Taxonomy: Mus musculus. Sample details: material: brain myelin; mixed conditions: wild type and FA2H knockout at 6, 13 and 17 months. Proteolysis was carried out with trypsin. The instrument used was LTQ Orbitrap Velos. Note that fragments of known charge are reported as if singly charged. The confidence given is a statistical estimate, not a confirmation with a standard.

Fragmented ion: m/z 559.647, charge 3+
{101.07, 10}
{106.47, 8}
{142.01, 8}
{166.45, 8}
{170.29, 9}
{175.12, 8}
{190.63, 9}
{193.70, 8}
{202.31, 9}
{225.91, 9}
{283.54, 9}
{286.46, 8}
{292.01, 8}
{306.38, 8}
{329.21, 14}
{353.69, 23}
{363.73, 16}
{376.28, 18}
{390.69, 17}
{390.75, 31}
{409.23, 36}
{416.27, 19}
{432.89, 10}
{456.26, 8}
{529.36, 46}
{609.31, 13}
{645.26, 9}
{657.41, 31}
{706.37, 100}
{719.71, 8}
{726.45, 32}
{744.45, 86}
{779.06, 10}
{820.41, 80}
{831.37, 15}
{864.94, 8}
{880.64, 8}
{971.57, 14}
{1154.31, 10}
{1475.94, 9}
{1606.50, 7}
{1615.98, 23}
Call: [+229.1629]-SVLQSINPAEPHR, 99%
Mods: a TMT 6/10/11-plex tag on the N-terminus | Calculated monoisotopic mass: 1675.9209 Da | Intensity explained: 61% | Bonds covered: 9 of 12 | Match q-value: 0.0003 | Protein: Semaphorin-7A (Sema7a, Q9QUR8) | Species: Mus musculus | Measured neutral mass: 1675.919 Da | Residues whose order the peaks leave open: S1-V2, A9-E10, P11-H12
Peak assignments:
  101.07 immonium Q
  175.12 y1
  353.69 y6(2+)
  409.23 y3
  416.27 b2
  529.36 b3
  609.31 y5
  657.41 b4
  706.37 y6
  726.45 b5-18
  744.45 b5
  820.41 y7
  971.57 b7